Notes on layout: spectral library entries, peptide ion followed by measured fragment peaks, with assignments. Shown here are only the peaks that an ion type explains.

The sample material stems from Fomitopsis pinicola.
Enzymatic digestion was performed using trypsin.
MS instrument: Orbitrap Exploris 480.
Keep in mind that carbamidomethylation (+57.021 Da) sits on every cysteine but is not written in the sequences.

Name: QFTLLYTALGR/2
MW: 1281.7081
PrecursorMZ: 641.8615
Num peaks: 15
120.081 306 F immonium
136.076 383 Y immonium
175.119 219 y1
248.140 414 a2
258.126 202 b2-H2O
360.152 212 b3-NH3
416.258 181 y4
473.246 183 b4-NH3
517.308 454 y5
632.856 326 prec-H2O^2
633.357 327 prec-NH3^2
680.369 999 y6
793.458 866 y7
906.545 236 y8
1007.598 799 y9
Estimated confidence: 99%